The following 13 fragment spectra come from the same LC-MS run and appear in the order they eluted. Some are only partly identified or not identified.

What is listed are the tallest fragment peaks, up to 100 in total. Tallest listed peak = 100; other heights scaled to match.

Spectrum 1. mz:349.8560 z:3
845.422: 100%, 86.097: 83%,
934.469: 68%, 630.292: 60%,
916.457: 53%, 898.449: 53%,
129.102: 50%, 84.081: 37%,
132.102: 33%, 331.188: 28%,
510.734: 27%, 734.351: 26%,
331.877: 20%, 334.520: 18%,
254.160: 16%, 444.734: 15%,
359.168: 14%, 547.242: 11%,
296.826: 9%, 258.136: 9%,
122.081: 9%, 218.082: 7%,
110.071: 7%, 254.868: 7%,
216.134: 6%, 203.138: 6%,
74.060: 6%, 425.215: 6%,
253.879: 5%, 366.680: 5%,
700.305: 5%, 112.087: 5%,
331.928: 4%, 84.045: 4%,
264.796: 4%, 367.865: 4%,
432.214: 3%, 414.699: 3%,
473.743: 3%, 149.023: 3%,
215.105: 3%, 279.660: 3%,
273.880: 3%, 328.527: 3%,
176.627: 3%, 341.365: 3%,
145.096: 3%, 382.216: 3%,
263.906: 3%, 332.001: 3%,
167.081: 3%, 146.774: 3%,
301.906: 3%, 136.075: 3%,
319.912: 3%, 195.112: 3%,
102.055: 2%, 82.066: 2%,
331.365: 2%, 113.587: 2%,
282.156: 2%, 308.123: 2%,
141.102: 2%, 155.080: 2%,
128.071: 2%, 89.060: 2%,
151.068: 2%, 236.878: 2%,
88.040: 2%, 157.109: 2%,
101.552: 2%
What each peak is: nothing assigned
Proposed peptides: unidentified

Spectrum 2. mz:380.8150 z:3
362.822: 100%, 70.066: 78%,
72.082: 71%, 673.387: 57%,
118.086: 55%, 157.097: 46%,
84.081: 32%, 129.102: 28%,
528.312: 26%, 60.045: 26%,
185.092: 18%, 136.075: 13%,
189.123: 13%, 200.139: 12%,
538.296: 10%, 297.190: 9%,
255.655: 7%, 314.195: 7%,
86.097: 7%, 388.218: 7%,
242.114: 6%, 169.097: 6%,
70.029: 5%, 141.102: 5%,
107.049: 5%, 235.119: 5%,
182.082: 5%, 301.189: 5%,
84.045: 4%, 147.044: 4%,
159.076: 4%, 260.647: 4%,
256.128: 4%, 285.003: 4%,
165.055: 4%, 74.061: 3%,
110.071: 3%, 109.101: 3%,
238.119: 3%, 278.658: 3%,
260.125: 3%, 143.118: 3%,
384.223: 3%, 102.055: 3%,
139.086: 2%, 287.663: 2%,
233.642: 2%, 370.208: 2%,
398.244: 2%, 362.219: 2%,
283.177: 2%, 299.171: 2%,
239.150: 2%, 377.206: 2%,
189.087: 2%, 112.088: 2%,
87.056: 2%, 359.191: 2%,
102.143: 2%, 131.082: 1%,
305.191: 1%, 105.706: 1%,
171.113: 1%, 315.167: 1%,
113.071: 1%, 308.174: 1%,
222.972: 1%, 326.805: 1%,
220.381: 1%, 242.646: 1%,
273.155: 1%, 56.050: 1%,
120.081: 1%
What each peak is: nothing assigned
Proposed peptides: not identified

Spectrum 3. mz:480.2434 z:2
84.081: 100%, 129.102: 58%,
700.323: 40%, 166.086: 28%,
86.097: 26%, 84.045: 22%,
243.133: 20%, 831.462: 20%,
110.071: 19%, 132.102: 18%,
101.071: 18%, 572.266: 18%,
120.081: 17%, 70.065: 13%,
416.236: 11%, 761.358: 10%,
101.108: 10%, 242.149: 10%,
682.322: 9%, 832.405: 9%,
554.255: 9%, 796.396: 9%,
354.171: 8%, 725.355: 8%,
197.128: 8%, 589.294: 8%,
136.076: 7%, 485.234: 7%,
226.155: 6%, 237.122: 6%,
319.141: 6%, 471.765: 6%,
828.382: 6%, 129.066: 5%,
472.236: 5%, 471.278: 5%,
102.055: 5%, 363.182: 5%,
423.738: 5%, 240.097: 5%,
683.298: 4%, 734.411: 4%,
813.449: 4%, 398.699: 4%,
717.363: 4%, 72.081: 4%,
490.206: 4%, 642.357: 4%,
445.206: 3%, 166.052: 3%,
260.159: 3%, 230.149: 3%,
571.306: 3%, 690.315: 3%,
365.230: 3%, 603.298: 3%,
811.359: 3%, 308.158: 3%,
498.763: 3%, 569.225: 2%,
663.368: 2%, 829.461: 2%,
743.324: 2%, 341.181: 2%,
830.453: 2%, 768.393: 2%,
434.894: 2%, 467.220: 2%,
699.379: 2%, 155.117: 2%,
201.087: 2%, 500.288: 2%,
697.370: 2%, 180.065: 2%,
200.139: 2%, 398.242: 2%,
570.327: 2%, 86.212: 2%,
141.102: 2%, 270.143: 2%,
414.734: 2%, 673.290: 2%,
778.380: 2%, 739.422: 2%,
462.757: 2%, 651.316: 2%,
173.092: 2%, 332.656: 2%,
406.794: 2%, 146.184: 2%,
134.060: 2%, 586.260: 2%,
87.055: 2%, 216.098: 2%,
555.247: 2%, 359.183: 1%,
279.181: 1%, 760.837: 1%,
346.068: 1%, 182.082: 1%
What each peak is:
- 132.102: y1
- 260.159: y2
- 226.155: b2
- 341.181: b3
- 485.234: b5
- 572.266: b6
- 700.323: b7
- 828.382: b8
- 242.149: y2-H2O
- 243.133: y2-NH3
- 467.220: b5-H2O
- 554.255: b6-H2O
- 683.298: b7-NH3
- 811.359: b8-NH3
- 101.108: a1
- 70.065: P immonium
- 84.045: Q-NH3 immonium
- 84.081: K-NH3 immonium
- 86.097: L/I immonium
- 101.071: Q immonium
Proposed peptides:
1. KPDGSSQQL: highly likely, 90%
Theoretical neutral mass: 958.4720 Da | Bond coverage: 6 of 8 | Residues the ladder does not order: K1-P2, G4-S5

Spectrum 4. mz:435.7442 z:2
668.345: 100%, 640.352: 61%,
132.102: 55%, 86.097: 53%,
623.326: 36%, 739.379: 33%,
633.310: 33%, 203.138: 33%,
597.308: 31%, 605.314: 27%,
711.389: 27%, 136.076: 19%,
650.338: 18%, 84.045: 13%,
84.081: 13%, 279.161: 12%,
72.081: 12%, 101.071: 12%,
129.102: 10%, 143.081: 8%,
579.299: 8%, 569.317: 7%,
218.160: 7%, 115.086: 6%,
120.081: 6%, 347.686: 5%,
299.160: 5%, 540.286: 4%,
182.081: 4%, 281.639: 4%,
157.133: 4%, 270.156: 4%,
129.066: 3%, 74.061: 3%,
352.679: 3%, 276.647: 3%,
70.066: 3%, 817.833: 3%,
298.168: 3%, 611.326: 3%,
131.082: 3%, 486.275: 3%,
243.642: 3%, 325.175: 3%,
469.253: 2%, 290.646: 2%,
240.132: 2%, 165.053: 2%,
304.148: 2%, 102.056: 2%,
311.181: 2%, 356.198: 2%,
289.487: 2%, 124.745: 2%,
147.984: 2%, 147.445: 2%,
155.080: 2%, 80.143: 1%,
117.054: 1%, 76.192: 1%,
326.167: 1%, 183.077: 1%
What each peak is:
- 132.102: y1
- 203.138: y2
- 155.080: b2
- 311.181: b3
- 469.253: b5
- 597.308: b6
- 299.160: b6^2
- 668.345: b7
- 739.379: b8
- 579.299: b6-H2O
- 290.646: b6-NH3^2
- 650.338: b7-H2O
- 326.167: b7-NH3^2
- 569.317: a6
- 640.352: a7
- 711.389: a8
- 115.086: AA-CO internal
- 143.081: AA internal
- 540.286: PRGTQ internal
- 611.326: PRGTQA internal
- 70.066: P immonium
- 74.061: T immonium
- 84.045: Q-NH3 immonium
- 86.097: L/I immonium
- 101.071: Q immonium
Proposed peptides:
1. GPRGTQAAL: highly likely, 90%
Theoretical neutral mass: 869.4719 Da | Bond coverage: 6 of 8 | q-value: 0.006 | Protein match: Plexin-B3 (PLXNB3, Q9ULL4) | Residues the ladder does not order: G1-P2, G4-T5

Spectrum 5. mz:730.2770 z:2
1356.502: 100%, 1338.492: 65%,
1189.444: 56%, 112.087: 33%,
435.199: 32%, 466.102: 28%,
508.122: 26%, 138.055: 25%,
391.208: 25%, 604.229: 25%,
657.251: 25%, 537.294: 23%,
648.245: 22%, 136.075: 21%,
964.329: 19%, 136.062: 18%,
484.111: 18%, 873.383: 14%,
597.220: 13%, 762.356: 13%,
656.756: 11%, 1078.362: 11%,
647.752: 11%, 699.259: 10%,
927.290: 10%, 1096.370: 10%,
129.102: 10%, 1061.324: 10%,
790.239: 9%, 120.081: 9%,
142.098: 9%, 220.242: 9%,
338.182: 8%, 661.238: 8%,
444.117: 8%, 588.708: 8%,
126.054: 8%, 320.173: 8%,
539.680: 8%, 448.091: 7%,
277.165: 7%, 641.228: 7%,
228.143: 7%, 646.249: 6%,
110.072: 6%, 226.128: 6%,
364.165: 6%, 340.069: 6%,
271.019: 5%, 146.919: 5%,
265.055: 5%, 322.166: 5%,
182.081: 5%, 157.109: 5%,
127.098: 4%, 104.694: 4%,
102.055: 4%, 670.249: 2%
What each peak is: nothing assigned
Proposed peptides: unidentified

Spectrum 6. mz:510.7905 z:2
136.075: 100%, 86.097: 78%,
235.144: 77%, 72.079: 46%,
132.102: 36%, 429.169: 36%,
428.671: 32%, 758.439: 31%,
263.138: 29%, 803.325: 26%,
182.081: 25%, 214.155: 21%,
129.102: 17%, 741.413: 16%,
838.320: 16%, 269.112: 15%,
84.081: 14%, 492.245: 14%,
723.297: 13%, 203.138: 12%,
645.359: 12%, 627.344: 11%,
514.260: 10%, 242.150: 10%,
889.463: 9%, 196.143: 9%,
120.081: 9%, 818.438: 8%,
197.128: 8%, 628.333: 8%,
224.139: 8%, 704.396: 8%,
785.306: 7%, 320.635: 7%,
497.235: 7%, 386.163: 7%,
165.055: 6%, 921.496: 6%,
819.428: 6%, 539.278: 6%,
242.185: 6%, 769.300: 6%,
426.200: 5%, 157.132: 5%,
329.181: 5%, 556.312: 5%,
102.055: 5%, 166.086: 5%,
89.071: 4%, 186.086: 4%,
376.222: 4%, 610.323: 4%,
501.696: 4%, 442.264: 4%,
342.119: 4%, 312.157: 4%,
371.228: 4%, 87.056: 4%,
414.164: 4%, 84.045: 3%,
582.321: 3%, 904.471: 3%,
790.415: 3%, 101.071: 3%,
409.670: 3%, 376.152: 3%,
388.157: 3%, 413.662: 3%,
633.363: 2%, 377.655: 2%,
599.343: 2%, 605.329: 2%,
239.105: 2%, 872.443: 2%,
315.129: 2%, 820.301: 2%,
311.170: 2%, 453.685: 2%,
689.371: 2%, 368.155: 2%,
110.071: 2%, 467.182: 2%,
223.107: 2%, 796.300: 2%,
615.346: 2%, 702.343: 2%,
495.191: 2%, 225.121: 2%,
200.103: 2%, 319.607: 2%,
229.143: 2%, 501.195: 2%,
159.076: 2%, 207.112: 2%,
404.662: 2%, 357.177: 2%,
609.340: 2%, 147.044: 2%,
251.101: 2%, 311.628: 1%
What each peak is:
- 132.102: y1
- 203.138: y2
- 645.359: y6
- 758.439: y7
- 921.496: y8
- 263.138: b2
- 376.222: b3
- 633.363: b5
- 704.396: b6
- 818.438: b7
- 627.344: y6-H2O
- 628.333: y6-NH3
- 741.413: y7-NH3
- 904.471: y8-NH3
- 615.346: b5-H2O
- 872.443: b8-NH3
- 235.144: a2
- 186.086: AN internal
- 242.185: LK internal
- 311.170: KEA-H2O internal
- 315.129: EAN internal
- 329.181: KEA internal
- 371.228: LKE internal
- 386.163: EANA internal
- 442.264: LKEA internal
- 72.079: V immonium
- 84.045: E-H2O immonium
- 84.081: K-NH3 immonium
- 86.097: L/I immonium
- 87.056: N immonium
- 102.055: E immonium
- 136.075: Y immonium
Proposed peptides:
1. VYLKEANAI: highly likely, 95%
Theoretical neutral mass: 1019.5651 Da | Bond coverage: 7 of 8 | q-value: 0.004 | Protein match: Kinesin-like protein KIF1B (KIF1B, O60333) | Residues the ladder does not order: K4-E5

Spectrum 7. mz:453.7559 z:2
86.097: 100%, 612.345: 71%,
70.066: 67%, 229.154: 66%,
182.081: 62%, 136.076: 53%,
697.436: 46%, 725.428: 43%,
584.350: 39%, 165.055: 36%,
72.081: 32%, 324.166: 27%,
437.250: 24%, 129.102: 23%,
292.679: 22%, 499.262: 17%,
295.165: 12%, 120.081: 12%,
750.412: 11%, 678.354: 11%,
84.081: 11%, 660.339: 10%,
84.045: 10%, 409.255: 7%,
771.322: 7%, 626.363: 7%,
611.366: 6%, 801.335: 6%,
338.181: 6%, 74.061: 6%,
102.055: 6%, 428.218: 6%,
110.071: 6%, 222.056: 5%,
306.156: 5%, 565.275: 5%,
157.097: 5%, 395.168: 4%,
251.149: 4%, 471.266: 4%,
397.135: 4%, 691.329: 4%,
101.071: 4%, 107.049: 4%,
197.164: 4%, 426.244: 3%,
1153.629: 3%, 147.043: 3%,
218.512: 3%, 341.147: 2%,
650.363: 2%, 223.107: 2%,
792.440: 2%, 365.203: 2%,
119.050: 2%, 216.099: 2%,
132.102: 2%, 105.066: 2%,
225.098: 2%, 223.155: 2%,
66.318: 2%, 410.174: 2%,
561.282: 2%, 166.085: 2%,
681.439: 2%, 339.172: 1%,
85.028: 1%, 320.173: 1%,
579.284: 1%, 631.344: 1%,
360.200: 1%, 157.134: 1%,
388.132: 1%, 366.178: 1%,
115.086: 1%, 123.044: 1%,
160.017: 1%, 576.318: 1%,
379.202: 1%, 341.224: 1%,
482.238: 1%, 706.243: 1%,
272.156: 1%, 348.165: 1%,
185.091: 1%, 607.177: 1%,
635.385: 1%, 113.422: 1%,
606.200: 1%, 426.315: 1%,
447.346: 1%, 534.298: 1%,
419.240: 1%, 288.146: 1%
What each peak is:
- 182.081: y1
- 295.165: y2
- 635.385: y5
- 750.412: y6
- 157.097: b2
- 499.262: b5
- 612.345: b6
- 725.428: b7
- 482.238: b5-NH3
- 129.102: a2
- 471.266: a5
- 584.350: a6
- 697.436: a7
- 72.081: V immonium
- 86.097: L/I immonium
- 136.076: Y immonium
Proposed peptides:
1. GVDRAILY: highly likely, 95%
Theoretical neutral mass: 905.4971 Da | Bond coverage: 5 of 7 | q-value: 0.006 | Protein match: Integrin alpha-V (ITGAV, P06756) | Residues the ladder does not order: G1-V2, R4-A5

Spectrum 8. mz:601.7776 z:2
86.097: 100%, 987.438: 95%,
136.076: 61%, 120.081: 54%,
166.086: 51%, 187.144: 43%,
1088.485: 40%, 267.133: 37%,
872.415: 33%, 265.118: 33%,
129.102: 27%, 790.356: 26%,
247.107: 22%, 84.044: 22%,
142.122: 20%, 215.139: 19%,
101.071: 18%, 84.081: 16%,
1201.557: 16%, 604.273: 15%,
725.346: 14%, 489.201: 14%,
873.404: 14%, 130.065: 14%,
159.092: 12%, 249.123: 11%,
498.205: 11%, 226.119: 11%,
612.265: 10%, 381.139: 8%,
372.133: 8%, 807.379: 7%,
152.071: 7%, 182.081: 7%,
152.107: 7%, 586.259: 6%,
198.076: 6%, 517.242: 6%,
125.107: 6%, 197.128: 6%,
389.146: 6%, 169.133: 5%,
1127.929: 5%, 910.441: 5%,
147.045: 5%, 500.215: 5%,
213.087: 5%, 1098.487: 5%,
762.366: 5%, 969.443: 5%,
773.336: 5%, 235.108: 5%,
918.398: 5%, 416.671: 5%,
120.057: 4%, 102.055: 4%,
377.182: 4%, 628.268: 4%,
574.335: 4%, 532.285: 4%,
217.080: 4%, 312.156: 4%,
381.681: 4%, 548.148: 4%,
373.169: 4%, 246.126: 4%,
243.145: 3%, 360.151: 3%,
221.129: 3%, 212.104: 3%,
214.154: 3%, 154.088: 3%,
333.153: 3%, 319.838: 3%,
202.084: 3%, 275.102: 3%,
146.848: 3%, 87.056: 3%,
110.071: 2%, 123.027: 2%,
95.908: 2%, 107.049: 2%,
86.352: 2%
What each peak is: nothing assigned
Proposed peptides: no confident match

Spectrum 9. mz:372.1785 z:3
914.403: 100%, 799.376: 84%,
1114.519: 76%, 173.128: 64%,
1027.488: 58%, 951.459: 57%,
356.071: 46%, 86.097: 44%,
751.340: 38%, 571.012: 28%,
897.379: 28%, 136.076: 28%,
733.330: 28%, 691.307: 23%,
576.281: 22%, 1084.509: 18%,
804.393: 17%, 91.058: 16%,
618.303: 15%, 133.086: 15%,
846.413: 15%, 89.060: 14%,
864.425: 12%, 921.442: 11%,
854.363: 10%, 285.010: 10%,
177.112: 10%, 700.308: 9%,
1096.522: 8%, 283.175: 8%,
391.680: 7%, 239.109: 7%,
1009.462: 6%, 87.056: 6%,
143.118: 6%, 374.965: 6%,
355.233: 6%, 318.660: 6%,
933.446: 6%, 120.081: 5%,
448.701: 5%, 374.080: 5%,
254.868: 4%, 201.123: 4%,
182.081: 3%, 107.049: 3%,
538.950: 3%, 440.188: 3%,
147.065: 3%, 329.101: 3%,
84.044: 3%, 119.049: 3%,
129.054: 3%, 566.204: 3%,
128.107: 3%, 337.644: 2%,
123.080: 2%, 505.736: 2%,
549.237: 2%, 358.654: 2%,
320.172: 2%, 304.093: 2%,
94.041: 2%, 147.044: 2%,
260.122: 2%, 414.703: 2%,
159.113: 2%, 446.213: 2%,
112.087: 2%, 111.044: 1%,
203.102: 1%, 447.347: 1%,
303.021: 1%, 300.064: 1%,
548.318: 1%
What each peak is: nothing assigned
Proposed peptides: unassigned

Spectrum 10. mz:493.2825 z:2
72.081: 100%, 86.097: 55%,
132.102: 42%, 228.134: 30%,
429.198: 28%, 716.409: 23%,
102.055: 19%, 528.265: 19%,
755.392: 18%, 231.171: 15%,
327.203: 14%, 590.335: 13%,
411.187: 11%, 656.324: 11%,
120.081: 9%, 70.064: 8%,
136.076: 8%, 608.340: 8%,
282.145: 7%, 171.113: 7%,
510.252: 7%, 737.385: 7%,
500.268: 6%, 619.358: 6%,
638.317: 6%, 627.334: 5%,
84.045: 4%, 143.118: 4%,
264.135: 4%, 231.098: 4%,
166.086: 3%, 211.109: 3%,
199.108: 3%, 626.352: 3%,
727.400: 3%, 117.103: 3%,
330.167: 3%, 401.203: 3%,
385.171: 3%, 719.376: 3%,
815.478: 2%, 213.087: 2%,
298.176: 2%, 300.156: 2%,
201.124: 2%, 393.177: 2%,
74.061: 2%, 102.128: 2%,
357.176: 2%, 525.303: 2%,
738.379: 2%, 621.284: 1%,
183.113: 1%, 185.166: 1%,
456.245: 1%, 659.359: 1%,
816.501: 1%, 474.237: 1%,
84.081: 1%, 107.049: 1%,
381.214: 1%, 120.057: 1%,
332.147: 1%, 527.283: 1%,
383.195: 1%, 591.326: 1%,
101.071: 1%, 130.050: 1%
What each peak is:
- 132.102: y1
- 231.171: y2
- 659.359: y6
- 228.134: b2
- 327.203: b3
- 525.303: b5
- 626.352: b6
- 755.392: b7
- 211.109: b2-NH3
- 608.340: b6-H2O
- 737.385: b7-H2O
- 727.400: a7
- 171.113: PT-CO internal
- 199.108: PT internal
- 213.087: TE-H2O internal
- 231.098: TE internal
- 282.145: PTT-H2O internal
- 298.176: VPT internal
- 300.156: PTT internal
- 330.167: TEV internal
- 332.147: TTE internal
- 429.198: PTTE internal
- 528.265: PTTEV internal
- 70.064: P immonium
- 72.081: V immonium
- 74.061: T immonium
- 84.045: E-H2O immonium
- 86.097: L/I immonium
- 101.071: Q immonium
- 102.055: E immonium
Proposed peptides:
1. VQVPTTEVI: highly likely, 90%
Theoretical neutral mass: 984.5492 Da | Bond coverage: 6 of 8 | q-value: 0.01 | Protein match: Melanocyte protein PMEL (PMEL, P40967) | Residues the ladder does not order: V1-Q2, P4-T5

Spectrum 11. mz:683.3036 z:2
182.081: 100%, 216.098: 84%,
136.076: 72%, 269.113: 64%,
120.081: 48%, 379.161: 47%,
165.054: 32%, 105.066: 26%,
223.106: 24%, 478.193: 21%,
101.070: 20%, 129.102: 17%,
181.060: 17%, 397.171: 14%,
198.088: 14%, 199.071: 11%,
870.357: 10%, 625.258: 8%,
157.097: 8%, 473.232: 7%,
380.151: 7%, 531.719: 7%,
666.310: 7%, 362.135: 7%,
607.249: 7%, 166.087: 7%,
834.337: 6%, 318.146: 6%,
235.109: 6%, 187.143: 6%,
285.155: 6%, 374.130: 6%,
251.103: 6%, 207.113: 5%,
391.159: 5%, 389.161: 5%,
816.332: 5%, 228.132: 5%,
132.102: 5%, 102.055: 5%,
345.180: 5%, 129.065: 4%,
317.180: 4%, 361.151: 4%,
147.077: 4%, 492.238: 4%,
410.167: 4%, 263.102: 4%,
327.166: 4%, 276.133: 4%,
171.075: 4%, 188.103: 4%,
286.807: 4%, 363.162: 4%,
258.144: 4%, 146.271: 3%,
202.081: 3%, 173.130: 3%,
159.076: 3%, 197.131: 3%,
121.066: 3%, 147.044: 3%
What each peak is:
- 182.081: y1
- 269.113: y2
- 397.171: y3
- 216.098: b2
- 363.162: b3
- 478.193: b4
- 625.258: b5
- 870.357: b8
- 251.103: y2-H2O
- 379.161: y3-H2O
- 198.088: b2-H2O
- 199.071: b2-NH3
- 607.249: b5-H2O
- 188.103: a2
- 129.102: GV-CO internal
- 157.097: GV internal
- 159.076: TG internal
- 207.113: FS-CO internal
- 228.132: VQ internal
- 235.109: FS internal
- 258.144: TGV internal
- 263.102: FD internal
- 276.133: QF internal
- 285.155: GVQ internal
- 391.159: QFD internal
- 410.167: FDF internal
- 101.070: Q immonium
- 120.081: F immonium
- 136.076: Y immonium
Proposed peptides:
1. SQFDFSTGVQSY: almost certain, 99%
Theoretical neutral mass: 1364.5885 Da | Bond coverage: 8 of 11 | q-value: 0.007 | Protein match: DNA-dependent protein kinase catalytic subunit (PRKDC, P78527) | Residues the ladder does not order: S1-Q2, S6-G8

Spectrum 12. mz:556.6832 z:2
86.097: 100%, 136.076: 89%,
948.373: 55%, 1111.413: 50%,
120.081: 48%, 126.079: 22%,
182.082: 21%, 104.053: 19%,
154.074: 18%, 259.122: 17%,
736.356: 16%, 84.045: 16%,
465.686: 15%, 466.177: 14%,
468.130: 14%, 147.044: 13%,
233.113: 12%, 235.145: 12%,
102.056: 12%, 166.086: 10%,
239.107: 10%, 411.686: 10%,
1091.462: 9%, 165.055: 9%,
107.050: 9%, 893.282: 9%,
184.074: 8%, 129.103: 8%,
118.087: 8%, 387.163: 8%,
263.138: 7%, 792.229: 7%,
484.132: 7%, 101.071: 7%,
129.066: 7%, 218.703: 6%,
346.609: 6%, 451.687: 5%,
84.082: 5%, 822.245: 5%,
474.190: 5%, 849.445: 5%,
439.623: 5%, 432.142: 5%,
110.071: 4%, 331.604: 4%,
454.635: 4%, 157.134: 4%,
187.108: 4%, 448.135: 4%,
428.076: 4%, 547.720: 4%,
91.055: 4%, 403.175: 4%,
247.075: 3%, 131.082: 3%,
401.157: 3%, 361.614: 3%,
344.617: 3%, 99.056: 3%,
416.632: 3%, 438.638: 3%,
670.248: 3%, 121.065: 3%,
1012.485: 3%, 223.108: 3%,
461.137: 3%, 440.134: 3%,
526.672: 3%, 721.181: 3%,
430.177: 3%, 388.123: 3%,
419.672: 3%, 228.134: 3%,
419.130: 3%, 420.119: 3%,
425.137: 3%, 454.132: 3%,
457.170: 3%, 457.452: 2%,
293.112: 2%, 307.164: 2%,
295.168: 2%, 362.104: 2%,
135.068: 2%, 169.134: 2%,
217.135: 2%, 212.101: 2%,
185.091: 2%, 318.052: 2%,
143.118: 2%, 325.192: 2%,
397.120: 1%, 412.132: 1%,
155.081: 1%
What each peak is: nothing assigned
Proposed peptides: unknown

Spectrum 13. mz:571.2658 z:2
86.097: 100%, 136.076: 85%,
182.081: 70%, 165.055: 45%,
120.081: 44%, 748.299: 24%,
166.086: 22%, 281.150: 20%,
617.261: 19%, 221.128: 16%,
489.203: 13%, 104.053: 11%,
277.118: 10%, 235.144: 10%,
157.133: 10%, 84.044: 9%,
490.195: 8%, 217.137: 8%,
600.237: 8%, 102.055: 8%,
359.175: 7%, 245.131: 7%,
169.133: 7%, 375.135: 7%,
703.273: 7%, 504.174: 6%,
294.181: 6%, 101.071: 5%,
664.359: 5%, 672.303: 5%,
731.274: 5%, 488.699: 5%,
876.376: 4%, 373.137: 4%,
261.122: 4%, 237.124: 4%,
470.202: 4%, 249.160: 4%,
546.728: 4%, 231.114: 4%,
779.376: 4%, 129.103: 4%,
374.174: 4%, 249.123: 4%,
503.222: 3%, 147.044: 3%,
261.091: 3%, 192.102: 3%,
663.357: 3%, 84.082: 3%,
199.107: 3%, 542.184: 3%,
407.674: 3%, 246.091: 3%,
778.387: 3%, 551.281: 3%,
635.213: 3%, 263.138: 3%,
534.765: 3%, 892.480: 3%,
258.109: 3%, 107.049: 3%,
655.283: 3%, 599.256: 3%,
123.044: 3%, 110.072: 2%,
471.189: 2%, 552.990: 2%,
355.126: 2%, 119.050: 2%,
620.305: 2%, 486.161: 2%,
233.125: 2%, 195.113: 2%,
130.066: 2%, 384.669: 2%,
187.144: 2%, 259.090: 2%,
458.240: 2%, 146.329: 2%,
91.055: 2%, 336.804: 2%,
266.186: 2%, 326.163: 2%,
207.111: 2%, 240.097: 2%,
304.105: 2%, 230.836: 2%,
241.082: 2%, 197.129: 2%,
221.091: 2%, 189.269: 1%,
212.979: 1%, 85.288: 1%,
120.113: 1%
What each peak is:
- 182.081: y1
- 281.150: y2
- 245.131: b2
- 374.174: b3
- 503.222: b4
- 617.261: b5
- 748.299: b6
- 263.138: y2-H2O
- 600.237: b5-NH3
- 731.274: b6-NH3
- 217.137: a2
- 246.091: NM internal
- 261.091: ME internal
- 355.126: EEN-H2O internal
- 359.175: NMI internal
- 373.137: EEN internal
- 375.135: ENM internal
- 458.240: NMIV internal
- 504.174: MEEN internal
- 84.044: E-H2O immonium
- 86.097: L/I immonium
- 102.055: E immonium
- 104.053: M immonium
- 136.076: Y immonium
Proposed peptides:
1. LMEENMIVY: almost certain, 98%
Theoretical neutral mass: 1140.5195 Da | Bond coverage: 7 of 8 | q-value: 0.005 | Protein match: NAD kinase (NADK, O95544) | Residues the ladder does not order: L1-M2

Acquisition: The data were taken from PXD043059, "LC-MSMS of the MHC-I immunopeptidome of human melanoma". Species of origin: Homo sapiens. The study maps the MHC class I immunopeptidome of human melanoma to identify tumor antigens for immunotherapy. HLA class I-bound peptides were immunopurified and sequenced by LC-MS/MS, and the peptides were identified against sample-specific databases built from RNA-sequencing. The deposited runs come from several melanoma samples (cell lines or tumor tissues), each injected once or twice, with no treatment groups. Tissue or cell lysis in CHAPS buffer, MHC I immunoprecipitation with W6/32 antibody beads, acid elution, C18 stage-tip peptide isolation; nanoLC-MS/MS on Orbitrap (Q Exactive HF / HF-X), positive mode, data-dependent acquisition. Conditions of this sample: extract: MHC class I immunoprecipitated peptides. No protease was added before measurement.